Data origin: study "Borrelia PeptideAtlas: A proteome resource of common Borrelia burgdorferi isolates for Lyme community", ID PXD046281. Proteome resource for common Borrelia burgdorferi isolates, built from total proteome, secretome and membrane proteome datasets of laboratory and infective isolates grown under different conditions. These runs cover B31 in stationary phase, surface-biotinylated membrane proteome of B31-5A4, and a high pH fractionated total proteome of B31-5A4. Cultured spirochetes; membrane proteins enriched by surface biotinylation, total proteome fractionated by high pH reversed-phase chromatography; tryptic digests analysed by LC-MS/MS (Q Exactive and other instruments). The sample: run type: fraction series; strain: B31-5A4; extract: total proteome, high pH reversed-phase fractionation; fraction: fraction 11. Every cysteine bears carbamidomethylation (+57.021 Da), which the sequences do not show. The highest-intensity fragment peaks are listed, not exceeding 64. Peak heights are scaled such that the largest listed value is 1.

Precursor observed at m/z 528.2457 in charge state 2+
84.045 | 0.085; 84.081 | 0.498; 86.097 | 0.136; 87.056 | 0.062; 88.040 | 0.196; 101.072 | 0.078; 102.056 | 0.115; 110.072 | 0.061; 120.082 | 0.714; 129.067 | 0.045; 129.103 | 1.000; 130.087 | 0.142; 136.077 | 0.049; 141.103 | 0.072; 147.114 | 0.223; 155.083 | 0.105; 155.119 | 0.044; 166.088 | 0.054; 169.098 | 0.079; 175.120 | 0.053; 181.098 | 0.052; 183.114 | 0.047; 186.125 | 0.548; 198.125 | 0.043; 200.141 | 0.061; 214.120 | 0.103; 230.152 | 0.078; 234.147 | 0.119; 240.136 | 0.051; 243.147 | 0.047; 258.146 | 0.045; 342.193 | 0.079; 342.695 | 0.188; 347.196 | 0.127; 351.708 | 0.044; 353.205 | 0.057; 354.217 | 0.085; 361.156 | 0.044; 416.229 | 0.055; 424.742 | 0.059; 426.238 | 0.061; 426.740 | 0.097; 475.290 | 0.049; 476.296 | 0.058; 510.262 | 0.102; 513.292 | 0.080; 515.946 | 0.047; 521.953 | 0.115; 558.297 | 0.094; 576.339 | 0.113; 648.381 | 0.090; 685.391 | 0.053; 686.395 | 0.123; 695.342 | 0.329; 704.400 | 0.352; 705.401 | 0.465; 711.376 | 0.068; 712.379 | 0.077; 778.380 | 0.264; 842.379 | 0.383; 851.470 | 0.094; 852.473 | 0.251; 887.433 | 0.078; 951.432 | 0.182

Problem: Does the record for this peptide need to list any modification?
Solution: Yes, namely oxidation on M3.

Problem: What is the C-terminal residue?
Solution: Lysine, K.

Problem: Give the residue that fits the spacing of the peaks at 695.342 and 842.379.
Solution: Spacing 147.037 -> methionine (M) with oxidation, residue mass 147.035.

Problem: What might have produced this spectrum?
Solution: {"NVM[+15.9949]GQFESK": "secure, 99%"}

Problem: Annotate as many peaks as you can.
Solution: 147.114 -> y1, 234.147 -> y2, 510.262 -> y4, 695.342 -> y6, 842.379 -> y7, 214.120 -> b2, 361.156 -> b3, 129.103 -> y1-H2O, 130.087 -> y1-NH3, 778.380 -> y7-CH4SO, 87.056 -> a1, 186.125 -> a2, 84.045 -> imm E-H2O, 84.081 -> imm K-NH3, 101.072 -> imm Q, 102.056 -> imm E, 120.082 -> imm F

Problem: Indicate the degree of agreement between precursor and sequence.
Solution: By calculation the m/z is 528.2449, which means an error of +1.4 ppm.

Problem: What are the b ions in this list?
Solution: b2 and b3.

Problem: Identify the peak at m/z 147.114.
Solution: m/z 147.114 corresponds to y1, i.e. the last residue (K), charge 1+.